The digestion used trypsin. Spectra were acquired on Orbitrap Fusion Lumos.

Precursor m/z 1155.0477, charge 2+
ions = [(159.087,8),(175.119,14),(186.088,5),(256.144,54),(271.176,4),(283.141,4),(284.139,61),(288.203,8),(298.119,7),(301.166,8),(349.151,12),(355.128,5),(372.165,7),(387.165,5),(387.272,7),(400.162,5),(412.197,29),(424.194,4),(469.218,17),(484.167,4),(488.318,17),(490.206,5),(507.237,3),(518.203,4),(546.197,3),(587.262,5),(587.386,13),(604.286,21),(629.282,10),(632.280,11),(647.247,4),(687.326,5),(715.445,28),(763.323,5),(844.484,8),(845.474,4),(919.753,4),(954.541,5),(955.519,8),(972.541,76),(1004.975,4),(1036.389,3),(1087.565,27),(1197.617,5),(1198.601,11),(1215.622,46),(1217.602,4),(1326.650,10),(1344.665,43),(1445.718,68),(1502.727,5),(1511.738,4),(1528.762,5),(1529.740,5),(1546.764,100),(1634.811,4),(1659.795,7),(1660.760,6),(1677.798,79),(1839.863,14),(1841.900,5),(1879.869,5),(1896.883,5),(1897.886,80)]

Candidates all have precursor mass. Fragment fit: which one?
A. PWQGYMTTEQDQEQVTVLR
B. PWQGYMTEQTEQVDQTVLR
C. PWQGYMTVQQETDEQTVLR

(A)
Matching b and y ions: 20 for A, 14 for B and 13 for C.

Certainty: very high
Labelled peaks: y1+ (175.119), internal QG (186.088), a2+ (256.144), y2-NH3+ (271.176), b2+ (284.139), y2+ (288.203), internal QGY (349.151), internal WQG (372.165), y3+ (387.272), b3+ (412.197), b4+ (469.218), y4+ (488.318), y5+ (587.386), a5+ (604.286), b5+ (632.280), y6+ (715.445), b6+ (763.323), y7+ (844.484), y8-H2O+ (954.541), y8-NH3+ (955.519), y8+ (972.541), y17-NH3++ (1004.975), y9+ (1087.565), y10-H2O+ (1197.617), y10-NH3+ (1198.601), y10+ (1215.622), y11-H2O+ (1326.650), y11+ (1344.665), y12+ (1445.718), y13-H2O+ (1528.762), y13-NH3+ (1529.740), y13+ (1546.764), y14-H2O+ (1659.795), y14-NH3+ (1660.760), y14+ (1677.798), y16-H2O+ (1879.869), y16+ (1897.886)